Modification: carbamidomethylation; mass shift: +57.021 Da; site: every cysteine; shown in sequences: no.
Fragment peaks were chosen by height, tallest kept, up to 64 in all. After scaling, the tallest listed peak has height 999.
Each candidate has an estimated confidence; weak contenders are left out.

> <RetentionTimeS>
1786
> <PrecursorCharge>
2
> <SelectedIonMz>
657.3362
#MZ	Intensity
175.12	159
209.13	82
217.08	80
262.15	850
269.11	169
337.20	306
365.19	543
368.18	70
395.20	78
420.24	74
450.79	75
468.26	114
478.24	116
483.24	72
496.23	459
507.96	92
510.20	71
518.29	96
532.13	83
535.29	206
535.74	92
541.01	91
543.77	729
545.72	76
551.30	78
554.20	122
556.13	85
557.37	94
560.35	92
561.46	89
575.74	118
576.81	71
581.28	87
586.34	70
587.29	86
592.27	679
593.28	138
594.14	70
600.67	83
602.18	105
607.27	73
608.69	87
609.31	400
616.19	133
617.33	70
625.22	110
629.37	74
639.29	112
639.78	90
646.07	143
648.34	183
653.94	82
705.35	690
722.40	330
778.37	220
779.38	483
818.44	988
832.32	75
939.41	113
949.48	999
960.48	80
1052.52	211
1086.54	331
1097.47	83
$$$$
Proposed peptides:
1. GAVHMLLGGTDSR: 0.99
Modified residues: none
Elemental formula: C54H92N18O18S
Calculated monoisotopic mass: 1312.6558 Da
Error: +1.6 ppm
Protein match: non-specific serine/threonine protein kinase (TGME49_253440, S8FAN7)
Observed mass: 1312.658 Da
Stretches of unproven order: G1-V3, G8-D11
Identified fragments:
  175.12 y1
  592.27 y6
  705.35 y7
  818.44 y8
  949.48 y9
  1086.54 y10
  543.77 y10^2+
  365.19 b4
  496.23 b5
  609.31 b6
  722.40 b7
  1052.52 b11
  337.20 a4
  217.08 internal TD

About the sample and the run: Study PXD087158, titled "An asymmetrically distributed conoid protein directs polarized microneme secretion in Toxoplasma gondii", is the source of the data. Sample origin: Toxoplasma gondii ME49. Biotinylated proteins enriched on streptavidin magnetic beads, separated by SDS-PAGE, in-gel reduced, alkylated and trypsin-digested; peptides analysed by LC-MS/MS on Orbitrap Astral and Orbitrap Eclipse. Sample details: extract: streptavidin enrichment of biotinylated proteins, in-gel tryptic digest. The proteins underwent trypsin digestion.